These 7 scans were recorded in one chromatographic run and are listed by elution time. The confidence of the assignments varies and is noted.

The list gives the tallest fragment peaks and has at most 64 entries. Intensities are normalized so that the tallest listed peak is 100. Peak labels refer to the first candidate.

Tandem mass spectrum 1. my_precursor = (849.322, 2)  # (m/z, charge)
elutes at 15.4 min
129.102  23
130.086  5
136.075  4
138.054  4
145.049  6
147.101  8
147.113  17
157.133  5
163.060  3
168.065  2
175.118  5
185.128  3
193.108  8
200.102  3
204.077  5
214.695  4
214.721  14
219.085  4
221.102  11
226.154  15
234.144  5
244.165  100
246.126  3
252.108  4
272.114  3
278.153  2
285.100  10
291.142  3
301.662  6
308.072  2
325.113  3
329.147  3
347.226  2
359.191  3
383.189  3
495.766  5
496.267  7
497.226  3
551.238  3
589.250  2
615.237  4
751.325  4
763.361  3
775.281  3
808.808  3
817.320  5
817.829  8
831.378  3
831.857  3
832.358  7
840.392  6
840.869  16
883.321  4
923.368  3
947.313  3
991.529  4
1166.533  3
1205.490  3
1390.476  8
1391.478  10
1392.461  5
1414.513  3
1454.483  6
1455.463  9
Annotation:
| m/z | ion |
|---|---|
| 147.113 | y1 +K |
| 244.165 | y2 +P |
| 359.191 | y3 +D |
| 751.325 | y6 +YND |
| 923.368 | y8 +GD |
| 285.100 | b2 +HM(ox) |
| 615.237 | b5 +C(cam)GL |
| 947.313 | b8 +C(cam)GD |
| 1454.483 | b12 |
| 129.102 | y1-H2O |
| 130.086 | y1-NH3 |
| 226.154 | y2-H2O |
| 221.102 | b2-CH4SO |
| 551.238 | b5-CH4SO |
| 883.321 | b8-CH4SO |
| 1390.476 | b12-CH4SO |
| 817.320 | precursor-CH4SO^2 |
| 136.075 | immonium Y |
| 817.829 | precursor-CH4SO^2 iso1 |
| 1391.478 | b12-CH4SO iso1 |
Peptide matches:
- HM(ox)C(cam)GLC(cam)GDYNDDPK	99%
Formula: C67H100N20O26S3 | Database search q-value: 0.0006

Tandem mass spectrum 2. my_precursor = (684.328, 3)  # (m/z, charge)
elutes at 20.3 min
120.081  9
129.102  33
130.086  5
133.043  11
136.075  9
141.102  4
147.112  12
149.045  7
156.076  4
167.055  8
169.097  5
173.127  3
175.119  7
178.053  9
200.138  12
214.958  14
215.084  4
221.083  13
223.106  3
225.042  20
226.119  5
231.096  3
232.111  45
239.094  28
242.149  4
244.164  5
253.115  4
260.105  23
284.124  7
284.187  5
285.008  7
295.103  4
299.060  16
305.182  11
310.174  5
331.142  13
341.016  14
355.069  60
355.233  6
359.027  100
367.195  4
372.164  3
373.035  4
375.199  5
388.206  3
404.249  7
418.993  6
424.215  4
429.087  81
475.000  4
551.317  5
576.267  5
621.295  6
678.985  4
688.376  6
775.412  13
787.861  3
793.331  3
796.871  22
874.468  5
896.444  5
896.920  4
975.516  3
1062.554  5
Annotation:
| m/z | ion |
|---|---|
| 147.112 | y1 +K |
| 305.182 | y3 +GT |
| 404.249 | y4 +V |
| 551.317 | y5 +F |
| 688.376 | y6 +H |
| 775.412 | y7 +S |
| 388.206 | y7^2 |
| 874.468 | y8 +V |
| 975.516 | y9 +T |
| 1062.554 | y10 +S |
| 796.871 | y15^2 |
| 896.444 | y17^2 +AK |
| 260.105 | b2 +C(cam)V |
| 331.142 | b3 +A |
| 129.102 | y1-H2O |
| 130.086 | y1-NH3 |
| 787.861 | y15-H2O^2 |
| 133.043 | a1 |
| 232.111 | a2 |
| 284.124 | internal PGE |
| 372.164 | internal SHF |
| 120.081 | immonium F |
Peptide matches:
- C(cam)VAKPGESC(cam)STVSHFVGTK	99%
Formula: C86H139N25O29S2 | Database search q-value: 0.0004

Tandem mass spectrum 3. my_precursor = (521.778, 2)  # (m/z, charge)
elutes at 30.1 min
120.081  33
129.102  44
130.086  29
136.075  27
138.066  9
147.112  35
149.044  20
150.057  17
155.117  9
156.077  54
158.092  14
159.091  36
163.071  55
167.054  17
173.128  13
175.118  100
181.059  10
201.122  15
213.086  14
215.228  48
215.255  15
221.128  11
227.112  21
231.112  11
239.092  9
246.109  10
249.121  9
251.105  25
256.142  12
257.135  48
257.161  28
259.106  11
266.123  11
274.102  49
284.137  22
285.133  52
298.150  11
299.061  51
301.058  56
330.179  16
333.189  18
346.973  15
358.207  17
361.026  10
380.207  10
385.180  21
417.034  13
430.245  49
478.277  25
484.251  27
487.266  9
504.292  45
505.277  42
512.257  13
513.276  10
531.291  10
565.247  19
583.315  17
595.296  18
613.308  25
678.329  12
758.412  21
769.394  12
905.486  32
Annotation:
| m/z | ion |
|---|---|
| 147.112 | y1 +K |
| 333.189 | y2 +W |
| 430.245 | y3 +P |
| 531.291 | y4 +T |
| 758.412 | y6 +LN |
| 905.486 | y7 +F |
| 285.133 | b2 +HF |
| 512.257 | b4 +LN |
| 613.308 | b5 +T |
| 129.102 | y1-H2O |
| 130.086 | y1-NH3 |
| 513.276 | y4-H2O |
| 380.207 | b3-H2O |
| 595.296 | b5-H2O |
| 298.150 | b5-H2O^2 |
| 257.135 | a2 |
| 120.081 | immonium F |
| 159.091 | immonium W |
Peptide matches:
- HFLNTPWK	99%
Formula: C51H71N13O11 | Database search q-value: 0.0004

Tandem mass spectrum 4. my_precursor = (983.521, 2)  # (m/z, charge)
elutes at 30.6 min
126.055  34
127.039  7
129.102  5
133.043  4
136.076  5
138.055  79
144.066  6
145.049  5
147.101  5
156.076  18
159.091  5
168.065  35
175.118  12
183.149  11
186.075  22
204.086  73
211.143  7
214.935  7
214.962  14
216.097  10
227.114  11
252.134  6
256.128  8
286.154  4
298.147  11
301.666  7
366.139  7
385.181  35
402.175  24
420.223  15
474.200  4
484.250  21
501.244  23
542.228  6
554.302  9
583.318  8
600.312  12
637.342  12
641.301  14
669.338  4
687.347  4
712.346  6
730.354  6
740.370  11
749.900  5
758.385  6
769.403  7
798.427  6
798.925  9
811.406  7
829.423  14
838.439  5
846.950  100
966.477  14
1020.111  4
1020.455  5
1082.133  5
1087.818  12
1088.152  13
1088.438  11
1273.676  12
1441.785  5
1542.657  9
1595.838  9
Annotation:
| m/z | ion |
|---|---|
| 175.118 | y1 +R |
| 554.302 | y5 |
| 838.439 | y7 +FH |
| 966.477 | y8 +Q |
| 1273.676 | y11 +PPL |
| 637.342 | y11^2 |
| 1441.785 | y13 +PA |
| 749.900 | y14^2 +G |
| 1595.838 | y15 +P |
| 798.427 | y15^2 |
| 846.950 | y16^2 +P |
| 256.128 | b3-H2O |
| 252.134 | internal PPG |
| 420.223 | internal PPGPA |
| 583.318 | internal PPLQF |
| 798.925 | y15^2 iso1 |
Peptide matches:
- SSVPPGPAPPLQFHPQGPR	99%
Formula: C90H136N26O24 | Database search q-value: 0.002

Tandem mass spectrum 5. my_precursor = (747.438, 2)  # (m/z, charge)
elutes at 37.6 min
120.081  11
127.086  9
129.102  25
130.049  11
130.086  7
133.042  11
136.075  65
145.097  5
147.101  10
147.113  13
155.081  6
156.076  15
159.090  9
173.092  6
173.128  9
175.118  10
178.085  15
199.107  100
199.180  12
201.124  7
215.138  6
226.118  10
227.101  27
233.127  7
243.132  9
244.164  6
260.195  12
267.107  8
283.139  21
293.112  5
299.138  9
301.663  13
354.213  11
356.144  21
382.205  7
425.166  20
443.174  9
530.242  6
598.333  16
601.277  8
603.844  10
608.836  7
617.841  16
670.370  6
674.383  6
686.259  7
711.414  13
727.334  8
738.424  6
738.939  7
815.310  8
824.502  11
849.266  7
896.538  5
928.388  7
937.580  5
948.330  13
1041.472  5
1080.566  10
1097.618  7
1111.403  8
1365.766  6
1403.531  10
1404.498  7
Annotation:
| m/z | ion |
|---|---|
| 147.113 | y1 +K |
| 260.195 | y2 +L |
| 598.333 | y6 |
| 711.414 | y7 +I |
| 824.502 | y8 +L |
| 937.580 | y9 +L |
| 1365.766 | y13 |
| 670.370 | b6 |
| 896.538 | b8 +LI |
| 1097.618 | b11 +GGS |
| 617.841 | b12^2 +H |
| 674.383 | b13^2 +L |
| 129.102 | y1-H2O |
| 130.086 | y1-NH3 |
| 608.836 | b12-H2O^2 |
| 738.424 | precursor-H2O^2 |
Peptide matches:
- KGLEELLIGGSHLK	99%
Formula: C67H116N18O20 | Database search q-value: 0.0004

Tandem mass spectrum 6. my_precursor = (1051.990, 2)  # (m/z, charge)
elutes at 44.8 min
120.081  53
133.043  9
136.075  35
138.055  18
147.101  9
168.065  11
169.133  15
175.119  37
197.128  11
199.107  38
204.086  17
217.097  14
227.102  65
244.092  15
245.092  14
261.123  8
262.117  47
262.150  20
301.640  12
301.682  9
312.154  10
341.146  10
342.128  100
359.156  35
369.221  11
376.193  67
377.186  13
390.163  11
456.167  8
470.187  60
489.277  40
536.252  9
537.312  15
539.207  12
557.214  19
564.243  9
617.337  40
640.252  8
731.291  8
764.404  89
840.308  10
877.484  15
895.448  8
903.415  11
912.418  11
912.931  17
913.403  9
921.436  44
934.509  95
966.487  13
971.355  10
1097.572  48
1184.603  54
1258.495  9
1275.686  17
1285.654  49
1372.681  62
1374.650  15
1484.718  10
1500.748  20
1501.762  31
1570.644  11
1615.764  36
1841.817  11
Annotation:
| m/z | ion |
|---|---|
| 175.119 | y1 +R |
| 262.150 | y2 +S |
| 376.193 | y3 +N |
| 489.277 | y4 +I |
| 617.337 | y5 +Q |
| 764.404 | y6 +F |
| 877.484 | y7 +I |
| 934.509 | y8 +G |
| 1097.572 | y9 +Y |
| 1184.603 | y10 +S |
| 1285.654 | y11 +T |
| 1372.681 | y12 +S |
| 1500.748 | y13 +Q |
| 1615.764 | y14 +D |
| 921.436 | y16^2 +PE |
| 262.117 | b2 +FN |
| 731.291 | b6 |
| 1841.817 | b16 |
| 912.418 | y16-H2O^2 |
| 912.931 | y16-NH3^2 |
| 245.092 | b2-NH3 |
| 199.107 | internal PE-CO |
| 227.102 | internal PE |
| 244.092 | internal DQ |
| 341.146 | internal NPE |
| 342.128 | internal PED |
| 470.187 | internal PEDQ |
| 120.081 | immonium F |
| 136.075 | immonium Y |
| 1501.762 | y13 iso1 |
Peptide matches:
- FNPEDQSTSYGIFQINSR	99%
Formula: C92H135N25O32 | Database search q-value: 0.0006

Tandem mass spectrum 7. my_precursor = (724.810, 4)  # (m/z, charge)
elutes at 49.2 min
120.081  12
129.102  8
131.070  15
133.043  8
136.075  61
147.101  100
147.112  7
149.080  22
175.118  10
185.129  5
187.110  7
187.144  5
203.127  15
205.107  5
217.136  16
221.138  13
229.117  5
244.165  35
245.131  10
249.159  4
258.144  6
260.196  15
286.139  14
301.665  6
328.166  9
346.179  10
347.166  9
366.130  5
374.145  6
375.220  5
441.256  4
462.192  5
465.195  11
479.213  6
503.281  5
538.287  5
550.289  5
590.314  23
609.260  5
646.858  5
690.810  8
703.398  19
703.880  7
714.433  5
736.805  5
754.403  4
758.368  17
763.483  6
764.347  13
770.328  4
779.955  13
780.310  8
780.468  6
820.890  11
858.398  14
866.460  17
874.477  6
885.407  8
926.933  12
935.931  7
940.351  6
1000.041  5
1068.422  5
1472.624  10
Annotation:
| m/z | ion |
|---|---|
| 175.118 | y1 +R |
| 347.166 | y3 +GD |
| 462.192 | y4 +D |
| 609.260 | y5 +F |
| 940.351 | y8 +C(cam)GN |
| 1068.422 | y10 +GA |
| 286.139 | b3 +DGL |
| 258.144 | a3 |
| 120.081 | immonium F |
| 133.043 | immonium C(cam) |
Peptide matches:
- DGLLDVM(ox)VGDNHAAMLC(cam)GAC(cam)GNFDGDR	50%
- DGLLDVMVGDNHAAM(ox)LC(cam)GAC(cam)GNFDGDR	40%
These differ only in where the modification sits.

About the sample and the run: The specimen is from Mus musculus. Sample details: material: prostate tissue small extracellular vesicles; extract: ultracentrifugation with iodixanol density cushion. Proteins were proteolysed with trypsin. Data were collected with HCD fragmentation on Q Exactive HF.